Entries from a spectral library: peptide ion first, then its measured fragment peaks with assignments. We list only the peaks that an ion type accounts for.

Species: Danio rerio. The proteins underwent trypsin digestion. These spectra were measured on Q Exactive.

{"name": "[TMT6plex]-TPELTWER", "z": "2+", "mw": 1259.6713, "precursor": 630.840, "ions": [[102.055, 3.5, "imm. E"], [112.087, 4.7, "imm. R-NH3"], [158.093, 8.8, "y1-NH3+"], [159.092, 26.9, "imm. W"], [175.119, 38.4, "y1+"], [230.170, 100.0, "tag ion"], [287.135, 4.2, "y2-NH3+"], [303.223, 22.1, "a1+"], [331.218, 26.6, "b1+"], [340.187, 7.7, "internal PEL"], [441.234, 5.6, "internal PELT"], [473.214, 6.1, "y3-NH3+"], [490.241, 4.2, "y3+"], [529.319, 35.7, "a3+"], [557.314, 22.5, "b3+"], [591.289, 4.2, "y4+"], [642.404, 3.7, "a4+"], [670.398, 13.0, "b4+"], [704.372, 15.3, "y5+"], [753.435, 6.6, "b5-H2O+"], [771.447, 11.6, "b5+"], [833.414, 4.7, "y6+"], [930.467, 27.9, "y7+"]]}
ID confidence: very strong

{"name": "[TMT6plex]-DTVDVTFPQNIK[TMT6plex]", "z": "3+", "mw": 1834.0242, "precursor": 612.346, "ions": [[120.081, 55.3, "imm. F"], [198.125, 4.3, "internal PQ-CO"], [226.119, 17.5, "internal PQ"], [230.170, 48.8, "tag ion"], [340.162, 12.4, "internal PQN"], [345.198, 13.6, "b1+"], [376.276, 43.8, "y1+"], [418.252, 3.0, "a2+"], [446.246, 19.6, "b2+"], [489.357, 16.7, "y2+"], [517.317, 3.3, "a3+"], [545.314, 14.4, "b3+"], [603.403, 27.4, "y3+"], [660.341, 100.0, "b4+"], [714.438, 11.0, "y4-NH3+"], [759.407, 19.0, "b5+"], [828.516, 10.8, "y5+"], [842.445, 28.8, "b6-H2O+"], [860.460, 9.6, "b6+"]]}
ID confidence: very strong

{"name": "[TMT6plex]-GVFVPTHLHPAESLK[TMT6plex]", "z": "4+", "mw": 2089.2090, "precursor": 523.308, "ions": [[110.072, 100.0, "imm. H"], [120.081, 40.3, "imm. F"], [141.102, 7.4, "internal PA-CO"], [169.097, 4.9, "internal PA"], [223.156, 7.6, "internal HL-CO"], [230.171, 85.5, "tag ion"], [239.114, 7.0, "internal TH"], [251.150, 5.4, "internal HL"], [287.192, 20.0, "b1+"], [336.167, 14.4, "internal PTH"], [358.265, 31.0, "a2+"], [376.276, 73.3, "y1+"], [386.260, 87.7, "b2+"], [449.252, 6.2, "internal PTHL"], [484.283, 6.9, "b7++"], [489.361, 19.5, "y2+"], [505.334, 28.4, "a3+"], [533.329, 95.2, "b3+"], [576.393, 25.2, "y3+"], [586.309, 5.5, "internal PTHLH"], [632.397, 30.9, "b4+"], [705.435, 21.4, "y4+"], [776.471, 5.6, "y5+"], [830.498, 11.5, "b6+"], [873.525, 32.2, "y6+"]]}
ID confidence: very strong

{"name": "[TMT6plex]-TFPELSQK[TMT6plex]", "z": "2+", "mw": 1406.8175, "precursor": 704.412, "ions": [[120.081, 3.0, "imm. F"], [199.108, 6.6, "internal PE-CO"], [217.134, 2.1, "internal FP-CO"], [227.103, 13.2, "internal PE"], [230.170, 100.0, "tag ion"], [245.130, 2.0, "internal FP"], [303.223, 22.6, "a1+"], [331.218, 48.5, "b1+"], [340.187, 6.5, "internal PEL"], [376.276, 27.8, "y1+"], [450.292, 24.5, "a2+"], [460.277, 5.8, "b2-H2O+"], [478.287, 30.2, "b2+"], [487.310, 3.1, "y2-NH3+"], [504.335, 13.9, "y2+"], [591.367, 27.0, "y3+"], [789.472, 6.8, "a5+"], [817.466, 8.6, "b5+"], [833.494, 2.8, "y5+"], [886.488, 2.5, "b6-H2O+"], [904.495, 7.9, "b6+"], [913.521, 2.1, "y6-NH3+"], [930.546, 39.1, "y6+"], [1032.555, 2.9, "b7+"], [1077.616, 14.4, "y7+"]]}
ID confidence: very strong